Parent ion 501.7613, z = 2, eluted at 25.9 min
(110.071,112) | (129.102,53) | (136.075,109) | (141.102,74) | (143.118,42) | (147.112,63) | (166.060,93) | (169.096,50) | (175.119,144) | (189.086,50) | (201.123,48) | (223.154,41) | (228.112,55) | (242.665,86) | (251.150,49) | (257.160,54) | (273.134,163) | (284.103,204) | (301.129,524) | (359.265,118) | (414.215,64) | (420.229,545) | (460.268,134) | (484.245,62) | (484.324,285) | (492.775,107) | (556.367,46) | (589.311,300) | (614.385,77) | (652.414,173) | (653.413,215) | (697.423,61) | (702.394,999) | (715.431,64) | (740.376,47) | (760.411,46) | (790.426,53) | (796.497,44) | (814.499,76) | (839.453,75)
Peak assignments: y1 +R (175.12); y3 +ER (460.27); y4 +E (589.31); y5 +L (702.39); y6 +H (839.45); y6 2+ (420.23); b2 +YH (301.13); b3 +L (414.22); a2 (273.13); HL-CO internal (223.15); HL internal (251.15); Imm-H (110.07); Imm-Y (136.08)
ID: YHLEERR, probability 98%
Mods: none; Formula: C43H67N15O13; Error: +3.8 ppm; Explained intensity: 58%; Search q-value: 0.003; Species: Homo sapiens; Measured neutral mass: 1001.508 Da

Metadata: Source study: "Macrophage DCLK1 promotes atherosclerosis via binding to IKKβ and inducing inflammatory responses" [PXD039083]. The sample was obtained from Homo sapiens. Digestion: trypsin. Acquisition details: instrument Q Exactive Plus, fragmentation HCD.